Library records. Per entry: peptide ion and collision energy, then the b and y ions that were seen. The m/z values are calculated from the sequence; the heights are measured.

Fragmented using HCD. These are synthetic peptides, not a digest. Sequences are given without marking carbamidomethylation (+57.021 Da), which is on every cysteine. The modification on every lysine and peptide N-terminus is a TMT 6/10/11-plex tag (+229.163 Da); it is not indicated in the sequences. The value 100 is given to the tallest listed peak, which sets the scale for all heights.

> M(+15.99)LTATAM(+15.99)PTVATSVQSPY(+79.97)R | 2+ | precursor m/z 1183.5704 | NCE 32
175.1190/15% "y1"
377.2056/51% "b1"
490.2897/30% "b2"
515.2014/42% "y3"
591.3373/44% "b3"
602.2334/42% "y4"
662.3745/41% "b4"
730.2920/10% "y5"
763.4221/45% "b5"
829.3604/13% "y6"
834.4592/44% "b6"
916.3924/27% "y7"
981.4946/36% "b7"
1017.4401/27% "y8"
1078.5474/8% "b8"
1088.4772/50% "y9"
1187.5457/15% "y10"
1278.6635/7% "b10"
1288.5933/12% "y11"
1385.6461/100% "y12"
1532.6815/20% "y13"
1603.7186/11% "y14"
1775.8033/12% "y16"

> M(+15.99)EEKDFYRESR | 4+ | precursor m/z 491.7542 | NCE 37
175.1190/8% "y1"
262.1510/27% "y2"
274.1510/1% "y4^2"
355.6826/2% "y5^2"
377.2056/1% "b1"
391.1936/10% "y3"
429.2169/100% "y6^2"
443.9086/7% "y8^3"
486.7303/2% "y7^2"
486.9228/7% "y9^3"
496.7780/2% "b4^2"
506.2482/3% "b2"
529.9370/14% "y10^3"
547.2947/6% "y4"
554.2914/15% "b5^2"
568.2886/2% "b9^3"
597.2992/3% "b10^3"
627.8257/3% "b6^2"

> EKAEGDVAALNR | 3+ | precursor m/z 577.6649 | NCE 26
175.1190/27% "y1"
358.7390/9% "b2^2"
359.2128/6% "b1"
394.2575/8% "b3^2"
402.2459/2% "y3"
458.7788/35% "b4^2"
473.2831/3% "y4"
487.2896/3% "b5^2"
544.3202/11% "y5"
544.8030/100% "b6^2"
594.3373/18% "b7^2"
629.8558/26% "b8^2"
643.3886/40% "y6"
665.3744/46% "b9^2"
686.8909/10% "y11^2"
721.9164/19% "b10^2"
758.4155/2% "y7"
778.9379/27% "b11^2"
815.4370/15% "y8"
944.4796/3% "y9"
1015.5167/4% "y10"

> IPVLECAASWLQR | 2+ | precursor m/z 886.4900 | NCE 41
175.1190/39% "y1"
303.1775/8% "y2"
343.2543/100% "b1"
416.2616/10% "y3"
440.3070/6% "b2"
539.3754/16% "b3"
602.3409/9% "y4"
652.4595/11% "b4"
689.3729/9% "y5"
760.4100/12% "y6"
781.5021/10% "b5"
831.4471/13% "y7"
941.5328/5% "b6"
991.4778/28% "y8"
1012.5699/5% "b7"
1083.6069/5% "b8"
1120.5204/17% "y9"
1170.6390/5% "b9"
1233.6045/24% "y10"
1332.6729/9% "y11"
1429.7256/90% "y12"

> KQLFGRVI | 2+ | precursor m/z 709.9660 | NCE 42
132.1019/19% "y1"
231.1703/56% "y2"
444.2929/19% "y4"
488.3232/60% "b4^2"
516.8339/44% "b5^2"
587.4281/100% "b1"
591.3613/19% "y5"
594.8845/92% "b6^2"
644.4187/23% "b7^2"
715.4867/65% "b2"
828.5707/29% "b3"
832.5040/26% "y7"
975.6392/16% "b4"
1032.6606/21% "b5"

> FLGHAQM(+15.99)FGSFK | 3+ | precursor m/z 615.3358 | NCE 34
342.7052/73% "b4^2"
376.2757/34% "y1"
377.2386/8% "b1"
378.2237/45% "b5^2"
407.7367/1% "y5^2"
442.2530/100% "b6^2"
481.2544/3% "y6^2"
490.3227/7% "b2"
515.7707/53% "b7^2"
523.3442/30% "y2"
545.2836/1% "y7^2"
547.3442/40% "b3"
580.8022/1% "y8^2"
589.3049/8% "b8^2"
610.3762/30% "y3"
617.8157/7% "b9^2"
661.3317/2% "b10^2"
667.3976/73% "y4"
684.4031/29% "b4"
755.4402/19% "b5"
814.4661/41% "y5"
883.4988/5% "b6"
961.5015/7% "y6"
1089.5601/1% "y7"

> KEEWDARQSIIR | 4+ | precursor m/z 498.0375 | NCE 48
175.1190/100% "y1"
288.2030/17% "y2"
294.2177/6% "b1^2"
358.7390/17% "b2^2"
386.7430/2% "y6^2"
401.2871/12% "y3"
422.2616/58% "y7^2"
423.2603/38% "b3^2"
425.2264/5% "y10^3"
458.5908/5% "b7^3"
488.3191/27% "y4"
572.8147/1% "y9^2"
573.8134/34% "b5^2"
587.4281/2% "b1"
609.3320/4% "b6^2"
616.3777/26% "y5"
637.3360/1% "y10^2"
701.8573/2% "y11^2"
845.5133/3% "b3"

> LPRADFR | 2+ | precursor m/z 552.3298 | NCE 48
175.1190/66% "y1"
322.1874/100% "y2"
343.2543/42% "b1"
391.7397/10% "b5^2"
437.2143/2% "y3"
508.2514/2% "y4"
596.4081/3% "b3"
667.4453/2% "b4"
782.4722/7% "b5"